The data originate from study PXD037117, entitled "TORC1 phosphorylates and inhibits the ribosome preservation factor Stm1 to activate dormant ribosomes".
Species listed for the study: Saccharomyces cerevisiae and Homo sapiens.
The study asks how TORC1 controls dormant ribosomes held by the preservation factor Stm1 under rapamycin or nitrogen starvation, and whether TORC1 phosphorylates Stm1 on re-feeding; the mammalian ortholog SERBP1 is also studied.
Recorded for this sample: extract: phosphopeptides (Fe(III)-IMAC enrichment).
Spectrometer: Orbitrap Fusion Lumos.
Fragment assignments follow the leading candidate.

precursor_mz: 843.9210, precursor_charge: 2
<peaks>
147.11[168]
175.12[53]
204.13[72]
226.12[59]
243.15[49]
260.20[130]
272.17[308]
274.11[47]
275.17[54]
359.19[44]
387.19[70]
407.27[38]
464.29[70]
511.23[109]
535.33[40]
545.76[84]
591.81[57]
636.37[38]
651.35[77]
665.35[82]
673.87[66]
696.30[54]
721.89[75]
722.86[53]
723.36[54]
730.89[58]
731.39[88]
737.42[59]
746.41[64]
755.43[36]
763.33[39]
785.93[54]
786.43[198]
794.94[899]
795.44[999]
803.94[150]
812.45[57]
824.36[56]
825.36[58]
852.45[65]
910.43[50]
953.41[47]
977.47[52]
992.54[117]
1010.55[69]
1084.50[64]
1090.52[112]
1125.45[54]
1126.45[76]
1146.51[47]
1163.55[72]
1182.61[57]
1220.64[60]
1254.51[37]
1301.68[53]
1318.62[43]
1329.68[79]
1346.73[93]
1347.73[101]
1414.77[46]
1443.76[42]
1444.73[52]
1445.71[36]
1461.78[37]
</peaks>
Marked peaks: y1 +K 147.11; y2 +L 260.20; y3 +F 407.27; y4 +G 464.29; y5 +A 535.33; y6 +T 636.37; y7 +T 737.42; y9^2+ +WS(+79.97) 545.76; y12^2+ +PTR 722.86; b2 +KN 243.15; y9-H3PO4 992.54; y12-H3PO4 1346.73; y12-H3PO4^2+ 673.87; y13-H3PO4^2+ 730.89; b2-NH3 226.12; b7-H3PO4 852.45; b11-H3PO4 1182.61; b11-H3PO4^2+ 591.81; b12-H3PO4 1329.68; b12-H3PO4^2+ 665.35; b13-H3PO4^2+ 721.89; precursor-H3PO4^2+ 794.94; y12^2+ isotope 723.36; y13-H3PO4^2+ isotope 731.39; precursor-H3PO4^2+ isotope 795.44; y12-H3PO4 isotope 1347.73
First choice: KNPTRWS(+79.97)TTAGFLK
Conf.: medium
Alternative assignments: KNPT(+79.97)RWSTTAGFLK - very low
Precursor neutral mass: 1685.827 Da